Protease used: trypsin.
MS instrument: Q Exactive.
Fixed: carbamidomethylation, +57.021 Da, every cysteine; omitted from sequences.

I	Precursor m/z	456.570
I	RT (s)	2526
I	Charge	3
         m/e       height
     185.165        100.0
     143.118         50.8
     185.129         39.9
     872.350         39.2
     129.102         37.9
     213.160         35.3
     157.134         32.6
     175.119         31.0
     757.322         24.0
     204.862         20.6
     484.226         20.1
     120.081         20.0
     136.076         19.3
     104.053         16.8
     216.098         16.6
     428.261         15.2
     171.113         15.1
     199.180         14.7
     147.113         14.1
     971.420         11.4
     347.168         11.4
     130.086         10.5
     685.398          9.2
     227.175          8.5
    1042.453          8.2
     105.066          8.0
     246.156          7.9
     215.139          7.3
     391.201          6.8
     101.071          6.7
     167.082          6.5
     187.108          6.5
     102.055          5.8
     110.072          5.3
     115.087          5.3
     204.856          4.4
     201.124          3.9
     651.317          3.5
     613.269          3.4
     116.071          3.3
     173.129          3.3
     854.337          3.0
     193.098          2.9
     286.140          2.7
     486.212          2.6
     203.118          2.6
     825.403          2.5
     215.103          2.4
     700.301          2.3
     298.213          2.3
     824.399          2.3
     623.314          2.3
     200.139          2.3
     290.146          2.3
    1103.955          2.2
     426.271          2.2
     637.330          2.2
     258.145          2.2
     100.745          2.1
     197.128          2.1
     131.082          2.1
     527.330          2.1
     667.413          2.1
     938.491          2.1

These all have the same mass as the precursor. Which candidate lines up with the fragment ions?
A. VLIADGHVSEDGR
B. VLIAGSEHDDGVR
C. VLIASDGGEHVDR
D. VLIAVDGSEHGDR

Option: D; peptide: VLIAVDGSEHGDR. Matched b and y ions: 6 for A, 5 for B, 6 for C and 12 for D.

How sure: secure
Assignments: 175.119 y1; 290.146 y2; 347.168 y3; 484.226 y4; 613.269 y5; 700.301 y6; 757.322 y7; 872.350 y8; 971.420 y9; 486.212 y9++; 1042.453 y10; 213.160 b2; 854.337 y8-H2O; 185.165 a2; 286.140 int AVD; 298.213 int LIA; 102.055 imm(E); 110.072 imm(H)